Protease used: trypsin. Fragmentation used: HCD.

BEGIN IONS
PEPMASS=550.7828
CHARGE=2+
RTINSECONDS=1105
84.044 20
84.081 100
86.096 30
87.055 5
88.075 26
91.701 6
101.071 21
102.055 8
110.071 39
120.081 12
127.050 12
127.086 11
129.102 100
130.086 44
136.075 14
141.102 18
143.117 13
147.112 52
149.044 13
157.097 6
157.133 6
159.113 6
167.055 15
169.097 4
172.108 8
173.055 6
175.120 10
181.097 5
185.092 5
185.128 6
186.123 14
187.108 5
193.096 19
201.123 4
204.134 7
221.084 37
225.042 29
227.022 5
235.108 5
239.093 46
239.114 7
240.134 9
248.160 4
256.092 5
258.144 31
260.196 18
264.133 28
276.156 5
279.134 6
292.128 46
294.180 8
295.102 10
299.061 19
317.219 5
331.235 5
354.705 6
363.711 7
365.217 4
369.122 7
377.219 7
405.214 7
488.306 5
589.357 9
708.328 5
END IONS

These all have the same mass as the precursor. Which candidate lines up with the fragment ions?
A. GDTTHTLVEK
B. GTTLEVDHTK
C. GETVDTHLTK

Option: A; peptide: GDTTHTLVEK.

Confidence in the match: 0.99
Explained peaks: 147.11: y(1), 276.16: y(2), 488.31: y(4), 589.36: y(5), 363.71: y(6)(2+), 173.06: b(2), 129.10: y(1)-18, 130.09: y(1)-17, 258.14: y(2)-18, 354.71: y(6)-18(2+), 256.09: b(3)-18, 708.33: b(7)-18, 84.04: immonium E-18, 84.08: immonium K-17, 86.10: immonium L/I, 102.06: immonium E, 110.07: immonium H